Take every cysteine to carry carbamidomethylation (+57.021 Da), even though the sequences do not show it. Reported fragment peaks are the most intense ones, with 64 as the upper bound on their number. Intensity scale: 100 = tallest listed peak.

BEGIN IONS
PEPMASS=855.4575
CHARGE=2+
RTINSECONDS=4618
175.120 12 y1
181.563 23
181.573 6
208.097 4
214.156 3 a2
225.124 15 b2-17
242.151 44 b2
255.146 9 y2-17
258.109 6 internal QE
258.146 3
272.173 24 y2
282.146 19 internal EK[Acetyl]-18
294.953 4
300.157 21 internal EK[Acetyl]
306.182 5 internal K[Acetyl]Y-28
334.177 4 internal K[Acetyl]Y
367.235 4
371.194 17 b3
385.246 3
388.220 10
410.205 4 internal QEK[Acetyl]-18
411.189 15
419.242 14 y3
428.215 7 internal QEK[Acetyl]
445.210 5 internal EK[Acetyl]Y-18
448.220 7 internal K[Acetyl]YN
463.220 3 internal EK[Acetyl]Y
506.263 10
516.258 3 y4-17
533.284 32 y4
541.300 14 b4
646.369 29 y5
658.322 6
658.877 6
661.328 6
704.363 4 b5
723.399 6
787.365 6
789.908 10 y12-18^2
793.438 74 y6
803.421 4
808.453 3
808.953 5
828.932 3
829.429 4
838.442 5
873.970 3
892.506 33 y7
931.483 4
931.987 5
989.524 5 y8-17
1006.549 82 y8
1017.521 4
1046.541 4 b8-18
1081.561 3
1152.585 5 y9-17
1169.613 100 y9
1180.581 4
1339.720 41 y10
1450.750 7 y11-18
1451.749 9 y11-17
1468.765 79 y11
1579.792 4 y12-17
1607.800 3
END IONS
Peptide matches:
#1 LQEK[Acetyl]YNVFINFPR, 99%
Modifications: acetylation on K4 | Calculated mass: 1708.8937 Da | Precursor error: +3.9 ppm | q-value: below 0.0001 | Source protein: Protein SCP160 (SCP160, P06105) | Location: 738-750 | Observed mass: 1708.900 Da | Order not fixed by the main ion series: L1-Q2

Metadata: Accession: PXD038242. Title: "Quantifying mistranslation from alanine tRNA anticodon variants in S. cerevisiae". The sample under study is from Saccharomyces cerevisiae. Sample conditions: material: cells; medium: medium lacking leucine and uracil. The protein sample was treated with trypsin for digestion. The mass spectrometer used was Orbitrap Eclipse, with HCD as the fragmentation method.